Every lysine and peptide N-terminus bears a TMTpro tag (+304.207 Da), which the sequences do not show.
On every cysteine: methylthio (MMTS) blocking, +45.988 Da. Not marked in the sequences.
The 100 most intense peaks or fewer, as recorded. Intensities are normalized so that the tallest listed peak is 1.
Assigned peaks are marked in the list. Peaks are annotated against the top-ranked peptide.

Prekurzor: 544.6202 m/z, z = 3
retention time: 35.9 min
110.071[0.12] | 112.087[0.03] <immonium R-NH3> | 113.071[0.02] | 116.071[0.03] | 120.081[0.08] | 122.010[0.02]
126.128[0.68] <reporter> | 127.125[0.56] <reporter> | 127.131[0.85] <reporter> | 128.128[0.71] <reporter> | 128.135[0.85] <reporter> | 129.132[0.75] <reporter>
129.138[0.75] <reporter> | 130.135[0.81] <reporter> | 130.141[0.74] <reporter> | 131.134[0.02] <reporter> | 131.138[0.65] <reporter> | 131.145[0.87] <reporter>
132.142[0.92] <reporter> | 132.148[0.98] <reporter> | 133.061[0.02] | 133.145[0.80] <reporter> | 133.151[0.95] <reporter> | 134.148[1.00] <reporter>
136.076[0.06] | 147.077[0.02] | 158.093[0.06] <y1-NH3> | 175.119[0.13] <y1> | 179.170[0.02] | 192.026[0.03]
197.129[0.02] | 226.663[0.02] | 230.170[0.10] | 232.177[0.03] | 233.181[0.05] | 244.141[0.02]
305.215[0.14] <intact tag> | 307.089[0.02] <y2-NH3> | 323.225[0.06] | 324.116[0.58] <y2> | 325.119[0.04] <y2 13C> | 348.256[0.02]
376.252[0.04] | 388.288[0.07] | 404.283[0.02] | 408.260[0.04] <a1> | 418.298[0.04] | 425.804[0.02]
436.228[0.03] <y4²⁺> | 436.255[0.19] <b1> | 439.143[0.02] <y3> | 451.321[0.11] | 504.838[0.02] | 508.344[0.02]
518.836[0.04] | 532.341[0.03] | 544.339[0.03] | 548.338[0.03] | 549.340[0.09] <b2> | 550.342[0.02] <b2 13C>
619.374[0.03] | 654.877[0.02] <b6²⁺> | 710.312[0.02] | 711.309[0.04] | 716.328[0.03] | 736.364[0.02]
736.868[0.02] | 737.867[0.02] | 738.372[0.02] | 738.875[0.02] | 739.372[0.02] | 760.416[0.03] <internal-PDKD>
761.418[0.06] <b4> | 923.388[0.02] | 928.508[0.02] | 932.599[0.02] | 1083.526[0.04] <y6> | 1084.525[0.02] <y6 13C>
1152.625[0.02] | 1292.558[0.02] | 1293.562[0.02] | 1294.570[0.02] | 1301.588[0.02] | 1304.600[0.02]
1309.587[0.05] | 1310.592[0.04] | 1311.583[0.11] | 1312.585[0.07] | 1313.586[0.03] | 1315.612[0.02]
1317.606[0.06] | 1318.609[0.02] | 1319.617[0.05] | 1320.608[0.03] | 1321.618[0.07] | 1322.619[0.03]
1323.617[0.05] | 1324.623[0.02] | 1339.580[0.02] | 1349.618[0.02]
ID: MLPDKDCR, firm
Modified residues: only the fixed ones; Formula: C56[13C]14H120N14[15N]4O19S3; Calculated mass: 1630.8490 Da; Error: -6.3 ppm; Bond coverage: 6 of 7; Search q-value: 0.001; Source protein: Cofilin-1 (CFL1, P23528); Protein positions: 74-81; Protein's organism: Homo sapiens

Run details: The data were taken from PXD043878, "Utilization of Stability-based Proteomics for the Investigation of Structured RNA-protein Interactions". Organism: Homo sapiens. LNCaP nuclear lysates treated with RNA ligands; SPROX, TPP or triple helix pulldown; iFASP digestion, TMT 16-plex labelling, offline C18 cleanup; LC-MS/MS on Orbitrap Exploris 480. Sample conditions: strain: LNCaP; material: nuclear lysate. Cleaved with trypsin. Instrument = Orbitrap Exploris 480; fragmentation = HCD.